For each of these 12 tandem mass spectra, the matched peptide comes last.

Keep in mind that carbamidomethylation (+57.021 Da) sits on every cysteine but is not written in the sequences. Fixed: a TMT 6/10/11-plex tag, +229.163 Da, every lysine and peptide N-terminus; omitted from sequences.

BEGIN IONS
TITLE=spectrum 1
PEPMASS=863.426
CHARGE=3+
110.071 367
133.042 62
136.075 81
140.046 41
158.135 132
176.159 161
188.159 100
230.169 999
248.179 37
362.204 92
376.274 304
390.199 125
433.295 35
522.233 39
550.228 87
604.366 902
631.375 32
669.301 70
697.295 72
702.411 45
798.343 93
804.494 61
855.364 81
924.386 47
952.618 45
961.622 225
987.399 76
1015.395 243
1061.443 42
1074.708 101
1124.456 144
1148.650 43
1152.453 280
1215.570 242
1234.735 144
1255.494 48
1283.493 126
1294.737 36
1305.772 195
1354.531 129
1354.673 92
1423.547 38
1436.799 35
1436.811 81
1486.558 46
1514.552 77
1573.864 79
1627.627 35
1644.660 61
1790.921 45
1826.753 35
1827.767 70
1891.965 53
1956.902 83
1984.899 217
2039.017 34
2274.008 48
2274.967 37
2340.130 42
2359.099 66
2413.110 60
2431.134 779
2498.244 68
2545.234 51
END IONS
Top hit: CCFTGCHMACLKPMK
Estimated probability: 0.99
Runners-up: none found
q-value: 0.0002
Order taken from the database: P13-M14
Fragment matches: imm. H = 110.07, imm. C(cam) = 133.04, tag ion = 230.17, a1 = 362.20, y1 = 376.27, b1 = 390.20, a2 = 522.23, b2 = 550.23, y3 = 604.37, int. CLK = 631.38, a3 = 669.30, b3 = 697.30, int. ACLK = 702.41, b4 = 798.34, b5 = 855.36, y4 = 961.62, a6 = 987.40, b6 = 1015.40, y5 = 1074.71, a7 = 1124.46, b7 = 1152.45, y6 = 1234.74, a8 = 1255.49, b8 = 1283.49, y7 = 1305.77, b9 = 1354.53, y8 = 1436.81, a10 = 1486.56, b10 = 1514.55, y9 = 1573.86, y11 = 1790.92, y12 = 1891.97, a12 = 1956.90, b12 = 1984.90

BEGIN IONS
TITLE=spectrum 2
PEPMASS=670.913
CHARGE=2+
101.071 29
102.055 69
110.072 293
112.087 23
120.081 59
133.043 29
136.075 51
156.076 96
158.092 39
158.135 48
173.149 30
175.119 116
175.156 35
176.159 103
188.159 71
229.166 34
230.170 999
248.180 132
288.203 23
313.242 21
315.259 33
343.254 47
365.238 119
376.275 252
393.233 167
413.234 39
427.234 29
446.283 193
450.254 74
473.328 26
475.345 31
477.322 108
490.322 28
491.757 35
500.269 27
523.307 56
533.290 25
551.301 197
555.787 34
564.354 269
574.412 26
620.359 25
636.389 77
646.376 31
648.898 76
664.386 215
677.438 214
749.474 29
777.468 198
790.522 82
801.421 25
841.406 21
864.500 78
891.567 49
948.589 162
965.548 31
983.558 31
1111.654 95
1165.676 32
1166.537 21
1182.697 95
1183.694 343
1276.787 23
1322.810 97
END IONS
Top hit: YGTIISTK
Estimated probability: 0.99
Runners-up: none found
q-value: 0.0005
Order taken from the database: none
Fragment matches: imm. Y = 136.08, tag ion = 230.17, a1 = 365.24, y1 = 376.28, b1 = 393.23, y6^2 = 446.28, b2 = 450.25, y2 = 477.32, a3 = 523.31, b3-H2O = 533.29, b3 = 551.30, y3 = 564.35, a4 = 636.39, b4-H2O = 646.38, b4 = 664.39, y4 = 677.44, a5 = 749.47, b5 = 777.47, y5 = 790.52, b6 = 864.50, y6 = 891.57, y7 = 948.59, b7 = 965.55

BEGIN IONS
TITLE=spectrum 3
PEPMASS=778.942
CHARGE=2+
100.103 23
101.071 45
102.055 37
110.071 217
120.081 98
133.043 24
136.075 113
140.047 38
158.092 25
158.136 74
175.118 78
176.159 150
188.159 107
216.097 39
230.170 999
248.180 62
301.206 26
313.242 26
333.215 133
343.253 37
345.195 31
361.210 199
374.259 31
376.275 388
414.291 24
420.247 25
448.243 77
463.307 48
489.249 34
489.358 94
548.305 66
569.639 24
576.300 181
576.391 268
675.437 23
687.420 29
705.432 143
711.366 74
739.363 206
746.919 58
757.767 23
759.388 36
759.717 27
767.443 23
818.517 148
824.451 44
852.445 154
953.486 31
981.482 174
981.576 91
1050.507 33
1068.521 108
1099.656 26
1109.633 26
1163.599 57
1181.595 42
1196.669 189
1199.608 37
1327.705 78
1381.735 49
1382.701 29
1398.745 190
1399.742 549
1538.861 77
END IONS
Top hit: MSQYLESLK
Estimated probability: 0.99
Runners-up: none found
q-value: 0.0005
Order taken from the database: none
Fragment matches: imm. Q = 101.07, imm. E = 102.06, imm. Y = 136.08, int. SQ = 216.10, tag ion = 230.17, a1 = 333.22, b1 = 361.21, y1 = 376.28, a2 = 420.25, b2 = 448.24, y2 = 489.36, a3 = 548.31, b3 = 576.30, y3 = 576.39, y4-H2O = 687.42, y4 = 705.43, a4 = 711.37, b4 = 739.36, y5 = 818.52, a5 = 824.45, b5 = 852.45, b6 = 981.48, y6 = 981.58, b7-H2O = 1050.51, b7 = 1068.52, y7 = 1109.63, b8-H2O = 1163.60, b8 = 1181.60, y8 = 1196.67

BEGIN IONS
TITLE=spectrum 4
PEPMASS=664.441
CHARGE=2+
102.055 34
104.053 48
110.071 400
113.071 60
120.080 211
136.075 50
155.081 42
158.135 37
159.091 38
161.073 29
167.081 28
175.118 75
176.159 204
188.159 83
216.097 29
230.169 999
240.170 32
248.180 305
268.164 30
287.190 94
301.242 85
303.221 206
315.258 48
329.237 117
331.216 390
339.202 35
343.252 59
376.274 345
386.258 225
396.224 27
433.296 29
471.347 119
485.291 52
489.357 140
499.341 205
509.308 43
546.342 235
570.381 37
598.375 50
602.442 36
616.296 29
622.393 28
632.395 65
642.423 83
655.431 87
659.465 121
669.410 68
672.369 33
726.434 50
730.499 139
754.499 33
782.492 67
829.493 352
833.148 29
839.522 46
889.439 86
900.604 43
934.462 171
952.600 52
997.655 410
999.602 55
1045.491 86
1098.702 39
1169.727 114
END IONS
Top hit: TPGIAGIIK
Estimated probability: 0.99
Runners-up: none found
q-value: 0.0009
Order taken from the database: none
Fragment matches: tag ion = 230.17, int. PGI = 268.16, a1 = 303.22, b1 = 331.22, int. PGIA = 339.20, y1 = 376.27, int. PGIAG = 396.22, y2-H2O = 471.35, b3 = 485.29, y2 = 489.36, int. PGIAGI = 509.31, a4 = 570.38, b4 = 598.38, y3 = 602.44, precursor-H2O^2 = 655.43, y4 = 659.47, b5 = 669.41, b6 = 726.43, y5 = 730.50, b7 = 839.52, y7 = 900.60, b8 = 952.60, y8 = 997.66

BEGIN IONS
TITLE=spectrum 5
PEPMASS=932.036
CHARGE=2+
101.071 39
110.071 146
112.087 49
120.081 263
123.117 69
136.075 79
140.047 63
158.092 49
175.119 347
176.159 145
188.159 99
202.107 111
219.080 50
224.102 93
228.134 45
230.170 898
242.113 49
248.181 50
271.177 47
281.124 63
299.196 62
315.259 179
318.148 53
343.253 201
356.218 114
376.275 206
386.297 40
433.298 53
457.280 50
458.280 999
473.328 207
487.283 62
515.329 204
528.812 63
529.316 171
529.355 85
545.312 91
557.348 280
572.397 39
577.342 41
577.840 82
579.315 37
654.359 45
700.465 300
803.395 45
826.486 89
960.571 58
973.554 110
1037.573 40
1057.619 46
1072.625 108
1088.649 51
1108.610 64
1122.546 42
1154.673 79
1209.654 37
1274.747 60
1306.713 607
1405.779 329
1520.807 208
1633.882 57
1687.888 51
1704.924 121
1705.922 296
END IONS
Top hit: IDVPTAFVFEGVALR
Estimated probability: 0.99
Runners-up: none found
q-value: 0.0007
Order taken from the database: F9-E10, G11-L14
Fragment matches: imm. R-NH3 = 112.09, imm. F = 120.08, y1-NH3 = 158.09, y1 = 175.12, int. GVA = 228.13, tag ion = 230.17, y2-NH3 = 271.18, a1 = 315.26, b1 = 343.25, b2 = 458.28, y5 = 515.33, a3 = 529.36, b3 = 557.35, b6 = 826.49, b7 = 973.55, y9 = 1037.57, b8 = 1072.63, y10 = 1108.61, y11 = 1209.65, y12 = 1306.71, y14 = 1520.81

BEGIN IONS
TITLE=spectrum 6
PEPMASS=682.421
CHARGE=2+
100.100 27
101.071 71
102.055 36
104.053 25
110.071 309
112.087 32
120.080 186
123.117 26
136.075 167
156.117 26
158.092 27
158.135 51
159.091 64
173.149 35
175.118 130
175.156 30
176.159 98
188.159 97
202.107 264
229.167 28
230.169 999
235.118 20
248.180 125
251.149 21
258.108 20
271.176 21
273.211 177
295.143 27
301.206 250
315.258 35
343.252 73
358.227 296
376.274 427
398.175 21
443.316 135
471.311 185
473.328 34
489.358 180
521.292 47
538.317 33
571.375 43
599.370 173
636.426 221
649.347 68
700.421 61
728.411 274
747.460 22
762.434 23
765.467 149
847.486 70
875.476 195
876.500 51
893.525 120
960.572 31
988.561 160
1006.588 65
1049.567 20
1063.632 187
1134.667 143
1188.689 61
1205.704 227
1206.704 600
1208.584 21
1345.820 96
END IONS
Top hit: AGLQEFLK
Estimated probability: 0.99
Runners-up: none found
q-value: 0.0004
Order taken from the database: none
Fragment matches: imm. Q = 101.07, imm. E = 102.06, imm. F = 120.08, tag ion = 230.17, int. QE = 258.11, a1 = 273.21, b1 = 301.21, b2 = 358.23, y1 = 376.27, a3 = 443.32, b3 = 471.31, y2 = 489.36, a4 = 571.38, b4 = 599.37, y3 = 636.43, b5 = 728.41, y4-H2O = 747.46, y4 = 765.47, a6 = 847.49, b6 = 875.48, y5-NH3 = 876.50, y5 = 893.53, a7 = 960.57, b7 = 988.56, y7 = 1063.63

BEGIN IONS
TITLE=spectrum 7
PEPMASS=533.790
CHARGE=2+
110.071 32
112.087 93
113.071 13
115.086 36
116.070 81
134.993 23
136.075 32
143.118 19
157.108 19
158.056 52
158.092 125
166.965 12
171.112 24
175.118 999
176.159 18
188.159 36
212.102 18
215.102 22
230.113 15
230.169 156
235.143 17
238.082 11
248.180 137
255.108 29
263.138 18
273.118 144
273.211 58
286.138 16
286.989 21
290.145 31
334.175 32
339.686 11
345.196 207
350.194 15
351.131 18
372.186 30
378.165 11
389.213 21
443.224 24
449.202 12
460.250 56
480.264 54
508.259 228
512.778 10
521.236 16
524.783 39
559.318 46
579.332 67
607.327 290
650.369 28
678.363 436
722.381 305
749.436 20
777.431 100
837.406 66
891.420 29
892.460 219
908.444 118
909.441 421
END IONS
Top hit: DYVAVDR
Estimated probability: 0.99
Runners-up: none found
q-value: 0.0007
Order taken from the database: none
Fragment matches: imm. R-NH3 = 112.09, imm. Y = 136.08, int. VA-CO = 143.12, y1-H2O = 157.11, y1-NH3 = 158.09, int. VA = 171.11, y1 = 175.12, int. VD = 215.10, tag ion = 230.17, int. YV-CO = 235.14, int. YV = 263.14, y2-NH3 = 273.12, int. AVD = 286.14, y2 = 290.15, int. YVA = 334.18, b1 = 345.20, y3-NH3 = 372.19, y3 = 389.21, y4-NH3 = 443.22, y4 = 460.25, a2 = 480.26, b2 = 508.26, precursor-H2O^2 = 524.78, y5 = 559.32, a3 = 579.33, b3 = 607.33, a4 = 650.37, b4 = 678.36, y6 = 722.38, a5 = 749.44, b5 = 777.43, b6 = 892.46

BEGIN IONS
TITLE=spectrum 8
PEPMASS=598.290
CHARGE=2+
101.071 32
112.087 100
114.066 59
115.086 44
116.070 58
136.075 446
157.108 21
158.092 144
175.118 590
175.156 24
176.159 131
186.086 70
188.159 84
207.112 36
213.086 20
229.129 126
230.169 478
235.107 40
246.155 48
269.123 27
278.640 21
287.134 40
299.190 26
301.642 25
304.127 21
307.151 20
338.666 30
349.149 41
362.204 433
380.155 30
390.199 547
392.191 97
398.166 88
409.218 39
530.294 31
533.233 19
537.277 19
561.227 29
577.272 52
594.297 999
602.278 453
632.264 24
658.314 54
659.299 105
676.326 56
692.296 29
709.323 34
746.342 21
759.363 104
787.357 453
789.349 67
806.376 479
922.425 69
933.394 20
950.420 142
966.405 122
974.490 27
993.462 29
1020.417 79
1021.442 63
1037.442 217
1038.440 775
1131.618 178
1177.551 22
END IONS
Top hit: CPDGQYAR
Estimated probability: 0.99
Runners-up: none found
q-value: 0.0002
Order taken from the database: none
Fragment matches: imm. Q = 101.07, imm. R-NH3 = 112.09, imm. Y = 136.08, y1-H2O = 157.11, y1-NH3 = 158.09, y1 = 175.12, int. GQ = 186.09, int. YA-CO = 207.11, int. PD = 213.09, y2-NH3 = 229.13, tag ion = 230.17, int. YA = 235.11, y2 = 246.16, int. GQY = 349.15, a1 = 362.20, b1 = 390.20, y3-NH3 = 392.19, int. PDGQ = 398.17, y3 = 409.22, y4 = 537.28, int. PDGQY = 561.23, y5-NH3 = 577.27, y5 = 594.30, b3 = 602.28, int. PDGQYA = 632.26, b4 = 659.30, y6-NH3 = 692.30, y6 = 709.32, a5 = 759.36, b5 = 787.36, y7-NH3 = 789.35, y7 = 806.38, a6 = 922.43, b6-NH3 = 933.39, b6 = 950.42

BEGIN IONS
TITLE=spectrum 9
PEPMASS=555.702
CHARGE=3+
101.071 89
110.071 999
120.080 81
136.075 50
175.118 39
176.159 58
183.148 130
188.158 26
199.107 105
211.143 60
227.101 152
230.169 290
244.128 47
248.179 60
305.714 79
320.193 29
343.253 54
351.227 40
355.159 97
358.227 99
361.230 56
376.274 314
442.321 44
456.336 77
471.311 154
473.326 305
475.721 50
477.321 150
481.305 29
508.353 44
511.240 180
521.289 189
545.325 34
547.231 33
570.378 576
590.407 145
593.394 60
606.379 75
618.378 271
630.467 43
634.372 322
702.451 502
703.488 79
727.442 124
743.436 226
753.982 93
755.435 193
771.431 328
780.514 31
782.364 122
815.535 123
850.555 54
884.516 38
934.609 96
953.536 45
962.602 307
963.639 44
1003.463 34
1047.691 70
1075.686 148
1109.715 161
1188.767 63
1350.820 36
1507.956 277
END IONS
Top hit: KDIFIITK
Estimated probability: 0.99
Runners-up: none found
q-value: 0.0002
Order taken from the database: K1-D2
Fragment matches: imm. F = 120.08, tag ion = 230.17, y1 = 376.27, y2 = 477.32, y3 = 590.41, b2 = 702.45, y4 = 703.49, b3 = 815.54, y5 = 850.56, a4 = 934.61, b4 = 962.60, y6 = 963.64, a5 = 1047.69, b5 = 1075.69, b6 = 1188.77

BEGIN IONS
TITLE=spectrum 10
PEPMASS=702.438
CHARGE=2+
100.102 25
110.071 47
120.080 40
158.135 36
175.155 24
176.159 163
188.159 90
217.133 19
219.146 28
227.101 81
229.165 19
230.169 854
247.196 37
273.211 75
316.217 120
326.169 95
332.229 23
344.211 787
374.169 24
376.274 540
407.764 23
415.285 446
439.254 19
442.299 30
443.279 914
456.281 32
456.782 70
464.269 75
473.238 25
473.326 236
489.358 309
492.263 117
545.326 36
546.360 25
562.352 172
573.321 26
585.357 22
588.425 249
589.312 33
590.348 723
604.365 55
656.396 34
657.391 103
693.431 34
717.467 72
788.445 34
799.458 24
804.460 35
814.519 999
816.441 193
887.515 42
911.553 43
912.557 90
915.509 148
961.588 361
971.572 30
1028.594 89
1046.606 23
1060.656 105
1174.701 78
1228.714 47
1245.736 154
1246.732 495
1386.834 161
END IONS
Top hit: NVFPEVLK
Estimated probability: 0.99
Runners-up: none found
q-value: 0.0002
Order taken from the database: none
Fragment matches: imm. F = 120.08, int. PE = 227.10, tag ion = 230.17, a1 = 316.22, int. PEV = 326.17, b1 = 344.21, int. FPE = 374.17, y1 = 376.27, y5^2 = 407.76, a2 = 415.29, int. PEVL = 439.25, b2 = 443.28, int. VFPE = 473.24, y2 = 489.36, a3 = 562.35, b3-NH3 = 573.32, y3 = 588.43, b3 = 590.35, precursor-H2O^2 = 693.43, y4 = 717.47, a5 = 788.45, y5 = 814.52, b5 = 816.44, a6 = 887.52, b6 = 915.51, y6 = 961.59, b7 = 1028.59, y7 = 1060.66

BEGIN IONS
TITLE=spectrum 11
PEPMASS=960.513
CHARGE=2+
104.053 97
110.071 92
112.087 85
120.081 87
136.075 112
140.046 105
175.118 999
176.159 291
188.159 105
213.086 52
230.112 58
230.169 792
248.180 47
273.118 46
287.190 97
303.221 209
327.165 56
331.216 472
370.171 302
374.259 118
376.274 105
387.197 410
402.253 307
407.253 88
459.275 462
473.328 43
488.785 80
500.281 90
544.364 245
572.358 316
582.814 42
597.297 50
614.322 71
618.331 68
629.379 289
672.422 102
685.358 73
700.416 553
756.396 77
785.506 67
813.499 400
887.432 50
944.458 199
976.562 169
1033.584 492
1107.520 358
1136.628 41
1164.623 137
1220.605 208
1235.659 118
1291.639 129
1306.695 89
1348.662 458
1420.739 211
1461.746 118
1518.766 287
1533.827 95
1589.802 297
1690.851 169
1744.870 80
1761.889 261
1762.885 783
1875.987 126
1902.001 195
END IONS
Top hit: TAGLGAIYGMAANIPDR
Estimated probability: 0.99
Runners-up: none found
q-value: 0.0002
Order taken from the database: P15-D16
Fragment matches: imm. M = 104.05, imm. R-NH3 = 112.09, imm. Y = 136.08, y1 = 175.12, int. PD = 213.09, tag ion = 230.17, y2-NH3 = 273.12, a1 = 303.22, b1 = 331.22, y3-NH3 = 370.17, a2 = 374.26, y3 = 387.20, b2 = 402.25, b3 = 459.28, y4 = 500.28, a4 = 544.36, b4 = 572.36, y5-NH3 = 597.30, y5 = 614.32, b5 = 629.38, a6 = 672.42, y6 = 685.36, b6 = 700.42, y7 = 756.40, a7 = 785.51, b7 = 813.50, y8 = 887.43, y9 = 944.46, b8 = 976.56, b9 = 1033.58, y10 = 1107.52, a10 = 1136.63, b10 = 1164.62, y11 = 1220.61, b11 = 1235.66, y12 = 1291.64, b12 = 1306.70, y13 = 1348.66, b13 = 1420.74, y14 = 1461.75, y15 = 1518.77, b14 = 1533.83, y16 = 1589.80

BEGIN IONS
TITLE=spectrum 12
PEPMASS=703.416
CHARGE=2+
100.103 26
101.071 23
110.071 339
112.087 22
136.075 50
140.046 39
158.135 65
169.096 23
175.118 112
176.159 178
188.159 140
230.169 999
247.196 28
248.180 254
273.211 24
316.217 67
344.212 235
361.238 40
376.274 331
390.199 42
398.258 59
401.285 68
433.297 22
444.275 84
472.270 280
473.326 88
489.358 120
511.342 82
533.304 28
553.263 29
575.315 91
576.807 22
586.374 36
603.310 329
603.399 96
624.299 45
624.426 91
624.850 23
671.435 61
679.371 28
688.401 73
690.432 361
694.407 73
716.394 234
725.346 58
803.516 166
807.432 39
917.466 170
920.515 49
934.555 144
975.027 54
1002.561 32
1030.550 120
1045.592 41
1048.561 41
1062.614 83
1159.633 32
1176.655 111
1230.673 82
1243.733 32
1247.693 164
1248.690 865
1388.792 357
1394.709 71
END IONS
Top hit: NQMISNLK
Estimated probability: 0.99
Runners-up: none found
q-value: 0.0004
Order taken from the database: none
Fragment matches: imm. Q = 101.07, tag ion = 230.17, a1 = 316.22, b1 = 344.21, y1 = 376.27, a2 = 444.28, b2 = 472.27, y2 = 489.36, a3 = 575.32, y3-NH3 = 586.37, b3 = 603.31, y3 = 603.40, a4 = 688.40, y4 = 690.43, precursor-H2O^2 = 694.41, b4 = 716.39, y5 = 803.52, b6 = 917.47, y6 = 934.56, a7 = 1002.56, b7 = 1030.55, y7-NH3 = 1045.59, y7 = 1062.61

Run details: The sample was prepared from Nematostella vectensis. Proteins were cut into peptides with trypsin. Instrument | Q Exactive.